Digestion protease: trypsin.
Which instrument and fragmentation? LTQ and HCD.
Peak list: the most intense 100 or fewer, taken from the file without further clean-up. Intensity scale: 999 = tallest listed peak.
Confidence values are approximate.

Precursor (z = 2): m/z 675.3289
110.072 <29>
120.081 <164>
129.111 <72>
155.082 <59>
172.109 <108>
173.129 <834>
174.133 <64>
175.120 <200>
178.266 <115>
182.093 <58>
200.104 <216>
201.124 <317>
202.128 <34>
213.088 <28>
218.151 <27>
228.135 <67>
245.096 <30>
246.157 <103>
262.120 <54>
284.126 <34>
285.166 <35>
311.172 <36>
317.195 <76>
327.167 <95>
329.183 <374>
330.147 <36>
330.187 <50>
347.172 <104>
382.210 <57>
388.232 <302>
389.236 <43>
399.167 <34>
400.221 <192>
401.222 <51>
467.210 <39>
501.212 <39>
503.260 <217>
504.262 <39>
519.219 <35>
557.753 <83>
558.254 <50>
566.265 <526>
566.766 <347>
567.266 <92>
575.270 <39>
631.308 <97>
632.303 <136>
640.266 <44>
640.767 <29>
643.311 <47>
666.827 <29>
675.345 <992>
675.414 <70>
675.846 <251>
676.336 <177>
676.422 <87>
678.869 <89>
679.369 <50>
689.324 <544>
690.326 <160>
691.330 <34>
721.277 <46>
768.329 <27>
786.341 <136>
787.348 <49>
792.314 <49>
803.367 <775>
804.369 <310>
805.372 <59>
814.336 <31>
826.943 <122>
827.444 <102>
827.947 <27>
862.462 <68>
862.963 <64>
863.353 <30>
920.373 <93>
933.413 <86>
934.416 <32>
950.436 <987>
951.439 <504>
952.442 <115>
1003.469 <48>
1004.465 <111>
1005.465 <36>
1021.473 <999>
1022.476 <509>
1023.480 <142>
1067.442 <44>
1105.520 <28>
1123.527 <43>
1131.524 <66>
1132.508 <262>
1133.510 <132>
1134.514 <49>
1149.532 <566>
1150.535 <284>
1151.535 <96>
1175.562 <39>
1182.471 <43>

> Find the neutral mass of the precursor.
1348.643 Da = 2 × (m/z − 1.00728).

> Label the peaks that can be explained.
{"120.081": "immonium F", "172.109": "int QA-CO", "173.129": "a2", "174.133": "a2 13C", "175.120": "y1", "200.104": "int QA", "201.124": "b2", "202.128": "b2 13C", "228.135": "int VQ", "246.157": "y2", "262.120": "int FN", "311.172": "b3-H2O", "317.195": "y3", "329.183": "b3", "330.187": "b3 13C", "347.172": "int QAF", "382.210": "b4-H2O", "388.232": "y4", "389.236": "y4 13C", "400.221": "b4", "401.222": "b4 13C", "467.210": "y9-NH3 2+", "503.260": "y5", "504.262": "y5 13C", "566.265": "y11-H2O 2+", "566.766": "y11-H2O 2+ 13C", "567.266": "y11-H2O 2+ 13C2", "575.270": "y11 2+", "632.303": "y6", "689.324": "y7", "690.326": "y7 13C", "691.330": "y7 13C2", "786.341": "y8-NH3", "787.348": "y8-NH3 13C", "803.367": "y8", "804.369": "y8 13C", "805.372": "y8 13C2", "933.413": "y9-NH3", "934.416": "y9-NH3 13C", "950.436": "y9", "951.439": "y9 13C", "952.442": "y9 13C2", "1003.469": "y10-H2O", "1021.473": "y10", "1022.476": "y10 13C", "1023.480": "y10 13C2", "1131.524": "y11-H2O", "1132.508": "y11-NH3", "1133.510": "y11-NH3 13C", "1134.514": "y11-NH3 13C2", "1149.532": "y11", "1150.535": "y11 13C", "1151.535": "y11 13C2"}

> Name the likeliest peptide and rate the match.
TVQAFNGEDAAAR, 99%

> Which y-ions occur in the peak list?
y1, y2, y3, y4, y5, y6, y7, y8, y9, y10 and y11.